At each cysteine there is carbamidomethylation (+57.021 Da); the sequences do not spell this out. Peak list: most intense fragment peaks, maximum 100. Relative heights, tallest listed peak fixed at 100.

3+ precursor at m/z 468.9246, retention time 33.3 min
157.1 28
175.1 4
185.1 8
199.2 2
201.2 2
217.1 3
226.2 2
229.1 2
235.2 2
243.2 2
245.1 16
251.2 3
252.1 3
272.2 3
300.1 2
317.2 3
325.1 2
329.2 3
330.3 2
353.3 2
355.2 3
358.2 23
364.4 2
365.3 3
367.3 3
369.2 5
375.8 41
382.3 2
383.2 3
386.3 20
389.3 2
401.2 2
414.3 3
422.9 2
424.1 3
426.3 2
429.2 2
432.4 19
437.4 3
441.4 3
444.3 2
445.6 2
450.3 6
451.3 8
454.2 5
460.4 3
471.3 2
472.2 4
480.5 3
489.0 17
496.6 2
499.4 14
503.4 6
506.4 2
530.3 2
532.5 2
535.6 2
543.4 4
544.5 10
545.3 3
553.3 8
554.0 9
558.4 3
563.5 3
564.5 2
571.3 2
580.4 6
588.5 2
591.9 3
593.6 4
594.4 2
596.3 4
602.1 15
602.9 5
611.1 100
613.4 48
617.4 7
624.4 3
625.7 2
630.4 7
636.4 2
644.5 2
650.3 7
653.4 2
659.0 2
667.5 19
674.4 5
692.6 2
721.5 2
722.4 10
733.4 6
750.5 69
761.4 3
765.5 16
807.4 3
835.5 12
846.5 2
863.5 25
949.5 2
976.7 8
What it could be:
#1 ALDELLHNLPNR 0.99
Mods: none; Molecular formula: C61H101N19O19; Monoisotopic mass: 1403.7521 Da; Precursor mass error: -0.1 ppm; Backbone bonds with an ion: 9 of 11; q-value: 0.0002; Order taken from the database: P10-R12
Assignments:
157.1: a2 or y1-18
185.1: b2
375.8: y6^2
386.3: y3
429.2: b4
432.4: y7^2
489.0: y8^2
499.4: y4
544.5: y9-18^2
553.3: y9^2
596.3: y5-17
602.1: y10-18^2
611.1: y10^2
613.4: y5
667.5: y11^2
750.5: y6
863.5: y7
976.7: y8

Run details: Experimental condition: run type: fraction series; organism: Candidatus Nanohaloarchaeum antarcticus with Halorubrum lacusprofundi (enrichment co-culture); material: cells (whole cell protein extract); extract: SDS-PAGE gel slice, in-gel trypsin digest; fraction: gel slice 95-175 kDa. Proteins were digested with trypsin. Mass spectrometer used: Orbitrap Fusion Lumos. Low-resolution MS/MS; allow 0.5 m/z on fragment masses.